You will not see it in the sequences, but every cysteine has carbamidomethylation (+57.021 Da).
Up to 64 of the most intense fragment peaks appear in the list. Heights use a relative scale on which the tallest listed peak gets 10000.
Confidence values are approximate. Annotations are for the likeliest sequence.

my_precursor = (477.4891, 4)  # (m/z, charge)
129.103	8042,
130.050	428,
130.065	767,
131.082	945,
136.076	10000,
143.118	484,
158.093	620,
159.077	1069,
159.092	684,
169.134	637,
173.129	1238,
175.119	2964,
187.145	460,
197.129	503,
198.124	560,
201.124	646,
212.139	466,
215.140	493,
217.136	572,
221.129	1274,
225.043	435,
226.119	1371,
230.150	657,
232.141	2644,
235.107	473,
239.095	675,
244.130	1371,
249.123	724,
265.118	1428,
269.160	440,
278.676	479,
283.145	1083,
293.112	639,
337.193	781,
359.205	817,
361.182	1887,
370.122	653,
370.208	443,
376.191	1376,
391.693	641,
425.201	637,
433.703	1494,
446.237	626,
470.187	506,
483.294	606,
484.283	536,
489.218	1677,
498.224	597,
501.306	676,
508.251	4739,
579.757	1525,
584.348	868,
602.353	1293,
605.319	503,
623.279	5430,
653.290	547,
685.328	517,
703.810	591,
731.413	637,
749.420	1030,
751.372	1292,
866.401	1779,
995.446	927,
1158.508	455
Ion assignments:
| m/z | ion |
|---|---|
| 175.119 | y1 |
| 232.141 | y2 |
| 361.182 | y3 |
| 508.251 | y4 |
| 623.279 | y5 |
| 751.372 | y6 |
| 376.191 | y6²⁺ |
| 866.401 | y7 |
| 433.703 | y7²⁺ |
| 995.446 | y8 |
| 498.224 | y8²⁺ |
| 1158.508 | y9 |
| 579.757 | y9²⁺ |
| 653.290 | y10²⁺ |
| 703.810 | y11²⁺ |
| 159.077 | b2 |
| 501.306 | b5 |
| 602.353 | b6 |
| 749.420 | b7 |
| 158.093 | y1-NH3 |
| 489.218 | y8-H2O²⁺ |
| 370.208 | b4-H2O |
| 483.294 | b5-H2O |
| 731.413 | b7-H2O |
| 131.082 | a2 |
| 187.145 | internal-IT-CO |
| 197.129 | internal-IT-H2O |
| 212.139 | internal-TK-H2O |
| 215.140 | internal-IT |
| 221.129 | internal-TF-CO |
| 230.150 | internal-TK |
| 244.130 | internal-DK |
| 249.123 | internal-TF |
| 265.118 | internal-YE-CO |
| 293.112 | internal-YE |
| 136.076 | imm Y |
Ranked matches:
1) TGTKITFYEDKN[+0.9840]FQ[+0.9840]GR (99%)
Mods: deamidation on N12 and deamidation on Q14 | Elemental formula: C85H127N21O29 | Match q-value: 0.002

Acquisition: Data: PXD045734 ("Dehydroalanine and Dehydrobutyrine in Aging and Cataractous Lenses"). Sampled organism(s): Homo sapiens. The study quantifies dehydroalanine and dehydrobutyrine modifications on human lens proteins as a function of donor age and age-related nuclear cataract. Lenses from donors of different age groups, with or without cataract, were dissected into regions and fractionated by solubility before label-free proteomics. Conditions of this sample: material: lens fiber cells; extract: urea-insoluble fraction; lens region: outer nucleus. Digestion: trypsin. Fragmentation: HCD; instrument: Q Exactive.